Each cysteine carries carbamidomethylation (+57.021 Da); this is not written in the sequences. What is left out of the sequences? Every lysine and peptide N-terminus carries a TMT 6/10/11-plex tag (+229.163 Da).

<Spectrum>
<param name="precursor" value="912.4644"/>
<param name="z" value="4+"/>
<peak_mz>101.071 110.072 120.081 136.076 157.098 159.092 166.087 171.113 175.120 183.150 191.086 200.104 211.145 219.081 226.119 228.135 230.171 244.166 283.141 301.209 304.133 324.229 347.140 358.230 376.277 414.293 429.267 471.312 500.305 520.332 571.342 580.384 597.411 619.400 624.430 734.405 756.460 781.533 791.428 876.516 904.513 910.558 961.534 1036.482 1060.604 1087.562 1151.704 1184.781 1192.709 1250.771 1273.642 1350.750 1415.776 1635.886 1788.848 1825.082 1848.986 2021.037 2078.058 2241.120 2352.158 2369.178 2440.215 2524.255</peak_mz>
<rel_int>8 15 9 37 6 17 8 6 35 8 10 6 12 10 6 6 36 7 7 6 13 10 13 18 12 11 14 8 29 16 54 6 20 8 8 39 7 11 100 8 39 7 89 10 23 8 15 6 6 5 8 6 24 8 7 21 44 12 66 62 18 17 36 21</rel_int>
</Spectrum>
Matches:
1. QAAAYGLGVM[Oxidation]AQYGGDNYRPFCTEALPLLVR - 0.99
Formula: C160[13C]4H253N42[15N]O47S2 | Calculated mass: 3645.8275 Da | Backbone bonds with an ion: 19 of 30 | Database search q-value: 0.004 | From protein: Importin-5 (IPO5, O00410) | Protein's organism: Homo sapiens | Observed mass: 3645.828 Da | Residues whose order the peaks leave open: G15-D16, N17-R19, P20-E24, A25-L26, P27-V30
Peak assignments:
b6: 791.428
b8: 961.534
y18: 2078.058
y19: 2241.120
b4: 571.342
y15: 1848.986
b5: 734.405
b7: 904.513
immonium Y: 136.076
cleaved tag: 230.171
y21: 2440.215
y1: 175.120
b3: 500.305
y12: 1415.776
b9: 1060.604
y5: 597.411
b1: 358.230
y20-NH3: 2352.158
y20: 2369.178
b2: 429.267
int(M[Oxidation]AQ): 347.140
int(GVM[Oxidation]): 304.133
y17: 2021.037
int(LP): 211.145
y7: 781.533
int(M[Oxidation]A-CO): 191.086
int(M[Oxidation]A): 219.081
int(LPL): 324.229
immonium F: 120.081
immonium Q: 101.071
a7: 876.516
int(LP-CO): 183.150
y5-NH3: 580.384
int(GLG): 228.135
int(AQ): 200.104
int(GV): 157.098
int(GL): 171.113

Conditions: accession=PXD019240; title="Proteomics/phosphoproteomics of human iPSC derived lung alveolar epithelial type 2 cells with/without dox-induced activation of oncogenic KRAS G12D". The sample material stems from Homo sapiens. Experimental condition: strain: iPSC line with NKX2-1 GFP and SFTPC tdTomato reporters; material: iPSC-derived alveolar epithelial type 2 cells; genotype: doxycycline-inducible KRAS G12D in AAVS1; extract: whole proteome; tmt mix: doxycycline vs vehicle. The enzyme used for digestion was trypsin. The experiment used Q Exactive HF-X as its mass spectrometer. These are deconvoluted peaks, so an ion of higher charge, the precursor included, can appear at its 1+ m/z.